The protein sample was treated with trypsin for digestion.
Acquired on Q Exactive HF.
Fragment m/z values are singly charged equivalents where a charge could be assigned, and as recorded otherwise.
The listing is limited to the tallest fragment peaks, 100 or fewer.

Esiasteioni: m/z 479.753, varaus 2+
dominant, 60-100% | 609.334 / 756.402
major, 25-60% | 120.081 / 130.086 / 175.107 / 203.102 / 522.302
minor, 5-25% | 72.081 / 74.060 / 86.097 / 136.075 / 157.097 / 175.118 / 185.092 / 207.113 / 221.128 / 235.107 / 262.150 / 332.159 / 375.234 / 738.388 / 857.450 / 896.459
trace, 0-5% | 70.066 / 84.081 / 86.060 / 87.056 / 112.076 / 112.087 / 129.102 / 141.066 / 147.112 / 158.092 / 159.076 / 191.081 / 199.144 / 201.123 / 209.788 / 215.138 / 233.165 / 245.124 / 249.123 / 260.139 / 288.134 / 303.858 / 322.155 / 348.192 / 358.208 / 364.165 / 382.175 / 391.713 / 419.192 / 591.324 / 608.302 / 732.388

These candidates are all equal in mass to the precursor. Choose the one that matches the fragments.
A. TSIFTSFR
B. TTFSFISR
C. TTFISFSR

TTFSFISR (B). b and y ions matched to peaks: 2 for A, 8 for B and 6 for C.

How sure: 99%
Fragment matches: 74.060: a1 | 86.097: L/I immonium | 112.087: R-NH3 immonium | 120.081: F immonium | 158.092: y1-NH3 | 175.107: a2 | 175.118: y1 | 185.092: b2-H2O | 201.123: internal-IS | 203.102: b2 | 207.113: internal-FS-CO | 221.128: internal-TF-CO | 235.107: internal-FS | 245.124: y2-NH3 | 249.123: internal-TF | 262.150: y2 | 332.159: b3-H2O | 348.192: internal-SFI | 358.208: y3-NH3 | 364.165: internal-FSF-H2O | 375.234: y3 | 382.175: internal-FSF | 419.192: b4-H2O | 522.302: y4 | 591.324: y5-H2O | 609.334: y5 | 738.388: y6-H2O | 756.402: y6 | 857.450: y7